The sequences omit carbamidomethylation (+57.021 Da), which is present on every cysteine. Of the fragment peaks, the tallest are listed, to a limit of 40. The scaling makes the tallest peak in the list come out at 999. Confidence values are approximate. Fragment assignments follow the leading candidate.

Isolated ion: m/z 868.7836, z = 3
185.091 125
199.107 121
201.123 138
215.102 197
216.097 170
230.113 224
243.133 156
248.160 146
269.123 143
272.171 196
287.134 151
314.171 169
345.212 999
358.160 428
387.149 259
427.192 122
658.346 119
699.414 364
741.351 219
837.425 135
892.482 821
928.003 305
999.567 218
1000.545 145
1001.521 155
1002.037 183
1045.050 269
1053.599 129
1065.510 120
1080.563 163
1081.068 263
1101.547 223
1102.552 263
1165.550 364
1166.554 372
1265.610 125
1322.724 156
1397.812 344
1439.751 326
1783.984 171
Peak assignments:
ion	m/z
y2 +TK	248.160
y3 +P	345.212
y12	1397.812
y12^2	699.414
y16^2	892.482
y17^2 +A	928.003
y19^2 +SF	1045.050
y20^2 +A	1080.563
b3 +SAA	230.113
b5-18	427.192
b21-17^2	1065.510
internal PS	185.091
internal PT	199.107
internal SQ	216.097
internal ASQ-18	269.123
internal ASQ	287.134
internal PSSD	387.149
y20^2 13C	1081.068
Candidate: SAASQASFAPSSDPVERPITFLPTK, probability 90%
Modifications: none
Elemental formula: C116H182N30O38
Explained intensity: 53%
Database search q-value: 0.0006
Cleavage: one end was not made by the enzyme
Residues whose order the peaks leave open: S1-A3, S4-Q5, S7-F8, P10-D13, P14-L22, T24-K25

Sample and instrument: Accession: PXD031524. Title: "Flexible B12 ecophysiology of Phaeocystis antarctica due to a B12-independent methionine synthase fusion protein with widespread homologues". The material is from Phaeocystis antarctica. Peptides were produced with trypsin as the protease. Mass spectrometer: Q Exactive.